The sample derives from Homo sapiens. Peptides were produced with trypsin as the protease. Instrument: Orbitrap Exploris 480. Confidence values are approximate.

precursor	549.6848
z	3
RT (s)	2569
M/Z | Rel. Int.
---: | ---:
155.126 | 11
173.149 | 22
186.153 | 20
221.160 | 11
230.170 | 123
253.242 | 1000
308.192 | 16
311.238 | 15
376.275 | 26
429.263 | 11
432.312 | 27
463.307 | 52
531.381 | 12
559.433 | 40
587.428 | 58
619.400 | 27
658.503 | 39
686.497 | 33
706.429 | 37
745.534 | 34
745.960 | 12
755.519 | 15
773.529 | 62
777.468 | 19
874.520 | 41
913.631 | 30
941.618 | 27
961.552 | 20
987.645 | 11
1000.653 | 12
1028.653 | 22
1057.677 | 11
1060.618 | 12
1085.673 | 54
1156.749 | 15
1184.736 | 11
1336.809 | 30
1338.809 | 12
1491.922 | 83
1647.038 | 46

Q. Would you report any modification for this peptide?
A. Yes, record a TMT 6/10/11-plex tag on the N-terminus, a TMT 6/10/11-plex tag on K1 and a TMT 6/10/11-plex tag on K10.

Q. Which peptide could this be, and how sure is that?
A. [TMT6plex]-K[TMT6plex]VSPASGVSK[TMT6plex]
Est. probability: 0.99
Also possible: nothing close

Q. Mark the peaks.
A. 230.17 -> tag ion, 773.53 -> b3, 587.43 -> b1, 1085.67 -> b7, 463.31 -> y2, 1647.04 -> precursor, 874.52 -> y7, 559.43 -> a1, 658.50 -> a2, 706.43 -> y5, 745.53 -> a3, 686.50 -> b2, 941.62 -> b5, 619.40 -> y4, 376.28 -> y1, 1028.65 -> b6, 961.55 -> y8, 777.47 -> y6, 755.52 -> b3-H2O, 1156.75 -> a8, 1000.65 -> a6, 1060.62 -> y9, 1184.74 -> b8, 1057.68 -> a7